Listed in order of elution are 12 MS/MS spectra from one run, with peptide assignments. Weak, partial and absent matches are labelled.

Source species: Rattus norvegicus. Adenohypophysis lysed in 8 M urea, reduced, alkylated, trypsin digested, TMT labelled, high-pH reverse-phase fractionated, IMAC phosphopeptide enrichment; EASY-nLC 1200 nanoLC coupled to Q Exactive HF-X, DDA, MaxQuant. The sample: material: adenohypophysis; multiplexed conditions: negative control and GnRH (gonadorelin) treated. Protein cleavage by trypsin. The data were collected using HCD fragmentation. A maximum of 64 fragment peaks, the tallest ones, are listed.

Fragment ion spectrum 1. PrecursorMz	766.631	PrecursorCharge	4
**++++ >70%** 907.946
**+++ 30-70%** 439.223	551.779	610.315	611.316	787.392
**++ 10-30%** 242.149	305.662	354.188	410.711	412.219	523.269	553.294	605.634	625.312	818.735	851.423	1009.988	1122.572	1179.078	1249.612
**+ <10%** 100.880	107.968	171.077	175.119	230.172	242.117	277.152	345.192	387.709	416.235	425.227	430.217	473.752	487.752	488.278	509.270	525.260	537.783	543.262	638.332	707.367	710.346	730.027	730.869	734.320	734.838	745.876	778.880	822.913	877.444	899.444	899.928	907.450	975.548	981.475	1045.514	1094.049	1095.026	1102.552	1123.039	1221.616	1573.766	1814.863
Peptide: not identified

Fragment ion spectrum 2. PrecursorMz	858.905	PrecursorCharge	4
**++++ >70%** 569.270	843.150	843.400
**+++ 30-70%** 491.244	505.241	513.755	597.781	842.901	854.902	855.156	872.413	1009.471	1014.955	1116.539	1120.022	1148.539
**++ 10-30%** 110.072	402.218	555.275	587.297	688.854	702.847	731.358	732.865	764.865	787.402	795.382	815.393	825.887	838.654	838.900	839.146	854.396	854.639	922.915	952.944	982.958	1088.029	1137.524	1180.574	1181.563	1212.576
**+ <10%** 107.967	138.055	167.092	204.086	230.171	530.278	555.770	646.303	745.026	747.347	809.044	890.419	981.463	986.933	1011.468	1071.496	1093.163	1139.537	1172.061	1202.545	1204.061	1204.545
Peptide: [TMT6plex]-GDQGPMGHQGPIGQEGEP[Oxidation]GRP[Oxidation]GSP[Oxidation]GLP[Oxidation]GM[Oxidation]P[Oxidation]GR
Match confidence: doubtful
What each peak is:
- y12, 1202.545
- y15^2, 764.865
- y20^2, 1014.955
- y21^2, 1071.496
- y22^2, 1120.022
- y23^2, 1148.539
- y24^2, 1212.576
- y25^3, 854.396
- b2, 402.218
- b3, 530.278
- b4, 587.297
- b6, 815.393
- b7, 872.413
- b8, 1009.471
- b8^2, 505.241
- b9, 1137.524
- b9^2, 569.270
- b10^2, 597.781
- b11^2, 646.303
- b12^2, 702.847
- b13^2, 731.358
- b14^2, 795.382
- b17^2, 952.944
- y15-CH4SO^2, 732.865
- y20-CH4SO^2, 982.958
- y22-CH4SO^2, 1088.029
- y23-CH4SO^2, 1116.539
- y23-H2O^2, 1139.537
- y24-NH3^2, 1204.061
- a6, 787.402
- precursor-CH4SO^4, 842.901
- precursor-NH3^4, 854.639
- imm. H, 110.072
- cleaved tag, 230.171
- precursor-CH4SO^4 13C, 843.150
- precursor-CH4SO^4 13C2, 843.400

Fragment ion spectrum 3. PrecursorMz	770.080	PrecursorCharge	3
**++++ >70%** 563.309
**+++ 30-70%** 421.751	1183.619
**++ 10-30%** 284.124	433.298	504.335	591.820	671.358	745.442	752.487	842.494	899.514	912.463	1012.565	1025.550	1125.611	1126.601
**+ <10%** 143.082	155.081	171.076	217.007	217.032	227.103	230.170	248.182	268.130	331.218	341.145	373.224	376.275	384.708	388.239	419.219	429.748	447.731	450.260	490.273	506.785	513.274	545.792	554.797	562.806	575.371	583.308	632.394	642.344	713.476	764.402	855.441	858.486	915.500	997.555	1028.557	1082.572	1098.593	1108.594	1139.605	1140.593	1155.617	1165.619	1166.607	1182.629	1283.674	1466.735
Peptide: [TMT6plex]-TGP[Oxidation]P[Oxidation]GPSGITGP[Oxidation]P[Oxidation]GPP[Oxidation]GAAGK[TMT6plex]
Match confidence: leaning
What each peak is:
- y1, 376.275
- y2, 433.298
- y3, 504.335
- y4, 575.371
- y5, 632.394
- y6, 745.442
- y6^2, 373.224
- y7, 842.494
- y7^2, 421.751
- y8, 899.514
- y8^2, 450.260
- y9, 1012.565
- y9^2, 506.785
- y10, 1125.611
- y10^2, 563.309
- y11, 1182.629
- y11^2, 591.820
- y12, 1283.674
- y12^2, 642.344
- b1, 331.218
- b2, 388.239
- b5, 671.358
- b7, 855.441
- b8, 912.463
- b9, 1025.550
- b10, 1126.601
- b11, 1183.619
- b14, 1466.735
- y10-NH3^2, 554.797
- y11-NH3^2, 583.308
- b10-H2O, 1108.594
- a9, 997.555
- a10, 1098.593
- a11, 1155.617
- precursor-NH3^3, 764.402
- internal-AA, 143.082
- internal-GP, 155.081
- internal-GP[Oxidation], 171.076
- internal-P[Oxidation]P[Oxidation], 227.103
- internal-P[Oxidation]GP, 268.130
- internal-GP[Oxidation]P[Oxidation], 284.124
- internal-GP[Oxidation]P[Oxidation]G, 341.145
- cleaved tag, 230.170

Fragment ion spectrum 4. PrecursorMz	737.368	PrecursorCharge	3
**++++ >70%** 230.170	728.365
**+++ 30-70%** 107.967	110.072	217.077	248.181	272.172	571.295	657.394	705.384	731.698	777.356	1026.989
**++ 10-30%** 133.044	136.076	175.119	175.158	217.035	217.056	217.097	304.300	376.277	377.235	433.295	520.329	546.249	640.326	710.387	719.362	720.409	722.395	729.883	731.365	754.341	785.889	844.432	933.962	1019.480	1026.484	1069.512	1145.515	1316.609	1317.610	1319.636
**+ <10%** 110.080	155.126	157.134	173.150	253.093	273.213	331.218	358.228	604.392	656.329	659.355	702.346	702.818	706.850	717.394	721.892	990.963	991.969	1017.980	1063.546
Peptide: [TMT6plex]-GHTDSVQDISFDHSGK[TMT6plex] with a sodium ion in place of a proton (+21.982 Da); the site is not settled
Match confidence: tentative
What each peak is:
- y1, 376.277
- y2, 433.295
- y3, 520.329
- y4, 657.394
- y8^2, 571.295
- y12^2, 785.889
- b4, 640.326
- b8, 1069.512
- b12^2, 777.356
- precursor-H2O^3, 731.365
- precursor-NH3^3, 731.698
- imm. H, 110.072
- cleaved tag, 230.170

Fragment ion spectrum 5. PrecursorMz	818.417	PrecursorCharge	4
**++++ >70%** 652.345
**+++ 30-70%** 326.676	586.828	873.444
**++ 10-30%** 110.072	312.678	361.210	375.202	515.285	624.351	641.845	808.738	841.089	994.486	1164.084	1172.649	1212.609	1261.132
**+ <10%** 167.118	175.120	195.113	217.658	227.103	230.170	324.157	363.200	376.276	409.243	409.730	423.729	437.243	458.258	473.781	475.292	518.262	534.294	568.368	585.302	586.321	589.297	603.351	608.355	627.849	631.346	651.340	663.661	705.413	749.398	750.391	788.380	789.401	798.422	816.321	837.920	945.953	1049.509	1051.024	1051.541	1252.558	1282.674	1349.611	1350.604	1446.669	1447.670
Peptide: [TMT6plex]-MPGHPPPPEIPSEVGAC[Carbamidomethyl]DPEK[TMT6plex]PESTR via the M+1 peak
Match confidence: confident
Formula: C136[13C]8H227N35[15N]2O45S2; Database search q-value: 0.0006
What each peak is:
- y1, 175.120
- y3, 363.200
- y5, 589.297
- y6^2, 473.781
- y8, 1172.649
- y8^2, 586.828
- y12^2, 788.380
- y13^2, 837.920
- y15^2, 945.953
- y16^2, 994.486
- y17^2, 1051.024
- y19^2, 1164.084
- y20^2, 1212.609
- y20^3, 808.738
- y21^2, 1261.132
- y21^3, 841.089
- y22^3, 873.444
- b1, 361.210
- b2, 458.258
- b3, 515.285
- b4, 652.345
- b4^2, 326.676
- b5, 749.398
- b5^2, 375.202
- b6^2, 423.729
- b9^2, 585.302
- b10, 1282.674
- b10^2, 641.845
- b18^2, 1049.509
- b13-H2O^2, 789.401
- a4, 624.351
- internal-PP-CO, 167.118
- internal-PP, 195.113
- internal-PE, 227.103
- internal-PPE, 324.157
- internal-PPEI, 437.243
- internal-PPPPE, 518.262
- internal-PPPEI, 534.294
- internal-PPPPEI, 631.346
- imm. H, 110.072
- cleaved tag, 230.170

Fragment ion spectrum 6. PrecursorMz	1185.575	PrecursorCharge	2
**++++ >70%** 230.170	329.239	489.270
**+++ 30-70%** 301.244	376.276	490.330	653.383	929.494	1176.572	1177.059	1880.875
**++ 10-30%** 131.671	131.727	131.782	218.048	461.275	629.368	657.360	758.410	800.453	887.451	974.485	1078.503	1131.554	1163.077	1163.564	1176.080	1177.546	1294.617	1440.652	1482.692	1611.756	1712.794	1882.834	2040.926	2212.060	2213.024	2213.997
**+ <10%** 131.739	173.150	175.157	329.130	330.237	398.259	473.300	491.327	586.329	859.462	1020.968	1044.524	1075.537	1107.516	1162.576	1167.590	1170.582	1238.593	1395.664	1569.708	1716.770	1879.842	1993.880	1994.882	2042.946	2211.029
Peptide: [TMT6plex]-VC[Carbamidomethyl]PATESTYSDEFYNK[TMT6plex] via the M+1 peak
Match confidence: confident
Formula: C99[13C]8H159N21[15N]2O35S; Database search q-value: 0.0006
What each peak is:
- y1, 376.276
- y3, 653.383
- y4, 800.453
- y5, 929.494
- y6, 1044.524
- y7, 1131.554
- y8, 1294.617
- y9, 1395.664
- y10, 1482.692
- y11, 1611.756
- y12, 1712.794
- y14, 1880.875
- y15, 2040.926
- y15^2, 1020.968
- b1, 329.239
- b2, 489.270
- b3, 586.329
- b4, 657.360
- b5, 758.410
- b6, 887.451
- b7, 974.485
- b8, 1075.537
- b9, 1238.593
- b11, 1440.652
- b12, 1569.708
- b13, 1716.770
- b14, 1879.842
- b15, 1993.880
- a1, 301.244
- a2, 461.275
- a4, 629.368
- a6, 859.462
- precursor-H2O^2, 1176.080
- precursor-NH3^2, 1176.572
- internal-C[Carbamidomethyl]PA, 329.130
- cleaved tag, 230.170
- b15 13C, 1994.882

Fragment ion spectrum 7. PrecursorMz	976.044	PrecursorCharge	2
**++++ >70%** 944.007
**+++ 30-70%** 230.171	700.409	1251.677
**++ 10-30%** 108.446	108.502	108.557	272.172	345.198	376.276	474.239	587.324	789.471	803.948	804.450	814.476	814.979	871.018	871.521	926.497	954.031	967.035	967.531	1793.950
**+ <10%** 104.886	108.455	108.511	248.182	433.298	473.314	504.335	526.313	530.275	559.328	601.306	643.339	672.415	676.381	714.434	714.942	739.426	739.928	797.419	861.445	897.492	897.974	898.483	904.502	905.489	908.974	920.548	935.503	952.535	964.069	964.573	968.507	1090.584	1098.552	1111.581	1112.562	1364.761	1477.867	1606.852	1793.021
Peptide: [TMT6plex]-DEILPTTPISEQK[TMT6plex], carrying a sodium ion in place of a proton (+21.982 Da) at an undetermined site
Match confidence: fairly confident
What each peak is:
- y1, 376.276
- y2, 504.335
- y6, 952.535
- y9, 1251.677
- y10, 1364.761
- y11^2, 739.426
- y12^2, 803.948
- b1, 345.198
- b2, 474.239
- b3, 587.324
- b4, 700.409
- y6-NH3, 935.503
- a3, 559.328
- a4, 672.415
- precursor-H2O^2, 967.035
- precursor-NH3^2, 967.531
- cleaved tag, 230.171
- y11^2 13C, 739.928
- y12^2 13C, 804.450

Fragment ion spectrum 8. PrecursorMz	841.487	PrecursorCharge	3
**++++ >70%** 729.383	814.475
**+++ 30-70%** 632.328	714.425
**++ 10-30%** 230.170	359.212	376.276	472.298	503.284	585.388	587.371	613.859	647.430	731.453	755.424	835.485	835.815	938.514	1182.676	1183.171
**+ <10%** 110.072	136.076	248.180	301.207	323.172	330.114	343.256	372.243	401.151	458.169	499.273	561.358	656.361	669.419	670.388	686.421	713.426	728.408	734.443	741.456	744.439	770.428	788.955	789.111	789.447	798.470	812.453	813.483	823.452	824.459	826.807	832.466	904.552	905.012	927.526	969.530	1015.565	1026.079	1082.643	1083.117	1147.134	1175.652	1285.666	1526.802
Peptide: [TMT6plex]-ELIEQLQNK[TMT6plex]PSDLGTK[TMT6plex] plus a sodium ion in place of a proton (+21.982 Da), site not determined
Match confidence: tentative
What each peak is:
- y1, 376.276
- y4, 647.430
- y12^2, 905.012
- y13^2, 969.530
- y14^2, 1026.079
- b1, 359.212
- b2, 472.298
- b3, 585.388
- b4, 714.425
- b12^2, 938.514
- y11-NH3^2, 832.466
- precursor-H2O^3, 835.485
- precursor-NH3^3, 835.815
- cleaved tag, 230.170

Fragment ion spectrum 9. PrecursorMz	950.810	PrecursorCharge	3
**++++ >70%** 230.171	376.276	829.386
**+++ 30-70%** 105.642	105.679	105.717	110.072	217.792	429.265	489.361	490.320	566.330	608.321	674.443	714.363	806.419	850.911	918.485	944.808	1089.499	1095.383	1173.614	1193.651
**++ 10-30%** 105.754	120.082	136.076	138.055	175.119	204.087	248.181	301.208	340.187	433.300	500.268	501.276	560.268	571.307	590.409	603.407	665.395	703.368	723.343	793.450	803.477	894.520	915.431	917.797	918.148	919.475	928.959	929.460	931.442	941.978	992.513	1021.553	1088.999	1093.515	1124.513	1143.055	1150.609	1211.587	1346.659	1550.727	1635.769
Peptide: [TMT6plex]-AQHVQVEEGSEPDGFWEALGGK[TMT6plex] with a sodium ion in place of a proton (+21.982 Da); the site is not settled
Match confidence: fairly confident
What each peak is:
- y1, 376.276
- y2, 433.300
- y3, 490.320
- y4, 603.407
- y5, 674.443
- y6, 803.477
- y9, 1193.651
- y11^2, 714.363
- y14^2, 850.911
- y15^2, 915.431
- y18^2, 1093.515
- y19^2, 1143.055
- y20^2, 1211.587
- b1, 301.208
- b2, 429.265
- b3, 566.330
- b4, 665.395
- b5, 793.450
- b7, 1021.553
- b8, 1150.609
- b13^2, 829.386
- b15^2, 931.442
- b17^2, 1088.999
- b18^2, 1124.513
- precursor-H2O^3, 944.808
- imm. H, 110.072
- imm. F, 120.082
- cleaved tag, 230.171
- b17^2 13C, 1089.499

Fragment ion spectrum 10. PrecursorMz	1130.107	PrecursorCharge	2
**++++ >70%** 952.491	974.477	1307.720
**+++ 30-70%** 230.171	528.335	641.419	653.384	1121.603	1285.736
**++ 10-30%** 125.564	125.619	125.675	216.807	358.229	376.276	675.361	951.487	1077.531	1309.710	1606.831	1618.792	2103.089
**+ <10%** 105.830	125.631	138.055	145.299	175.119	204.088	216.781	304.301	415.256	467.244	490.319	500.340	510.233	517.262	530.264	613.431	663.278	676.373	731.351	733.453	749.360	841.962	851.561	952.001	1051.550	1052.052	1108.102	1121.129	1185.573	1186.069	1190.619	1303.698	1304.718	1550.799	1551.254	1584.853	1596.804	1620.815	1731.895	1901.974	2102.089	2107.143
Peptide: [TMT6plex]-QGLLPLTFADPSDYNK[TMT6plex], carrying a sodium ion in place of a proton (+21.982 Da) at an undetermined site
Match confidence: fairly confident
What each peak is:
- y1, 376.276
- y2, 490.319
- y3, 653.384
- y6, 952.491
- y12, 1618.792
- y13, 1731.895
- y15, 1901.974
- y15^2, 951.487
- b1, 358.229
- b2, 415.256
- b3, 528.335
- b4, 641.419
- b6, 851.561
- b10, 1307.720
- b13, 1606.831
- a3, 500.340
- precursor-NH3^2, 1121.603
- cleaved tag, 230.171

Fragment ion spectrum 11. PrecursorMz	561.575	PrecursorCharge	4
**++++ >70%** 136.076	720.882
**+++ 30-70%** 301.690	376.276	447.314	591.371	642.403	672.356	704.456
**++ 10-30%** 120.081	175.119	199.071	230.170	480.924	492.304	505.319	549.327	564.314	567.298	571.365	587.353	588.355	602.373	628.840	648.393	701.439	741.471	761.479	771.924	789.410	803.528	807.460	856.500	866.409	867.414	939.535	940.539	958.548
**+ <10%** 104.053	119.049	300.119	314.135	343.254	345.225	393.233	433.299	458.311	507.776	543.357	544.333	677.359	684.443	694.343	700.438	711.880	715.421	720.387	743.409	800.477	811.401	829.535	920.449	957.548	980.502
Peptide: no reliable match

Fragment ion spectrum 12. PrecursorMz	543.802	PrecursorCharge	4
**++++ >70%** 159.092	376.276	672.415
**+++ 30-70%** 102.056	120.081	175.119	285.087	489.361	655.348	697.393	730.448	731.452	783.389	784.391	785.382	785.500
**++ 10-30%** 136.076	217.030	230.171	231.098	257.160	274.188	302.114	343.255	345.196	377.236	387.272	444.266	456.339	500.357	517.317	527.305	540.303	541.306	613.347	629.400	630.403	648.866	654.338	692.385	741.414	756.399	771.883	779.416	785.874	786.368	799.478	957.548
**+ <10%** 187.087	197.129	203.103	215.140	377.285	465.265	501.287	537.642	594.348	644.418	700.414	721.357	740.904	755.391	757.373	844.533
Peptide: [TMT6plex]-DVTFSPATIEEELIK[TMT6plex] with a sodium ion in place of a proton (+21.982 Da) (unlocalised)
Match confidence: fairly confident
What each peak is:
- y1, 376.276
- y2, 489.361
- y8^2, 613.347
- y9^2, 648.866
- y10^2, 697.393
- y11^2, 740.904
- b1, 345.196
- b2, 444.266
- b4, 692.385
- b5, 779.416
- b3-H2O, 527.305
- a3, 517.317
- imm. E, 102.056
- imm. F, 120.081
- cleaved tag, 230.171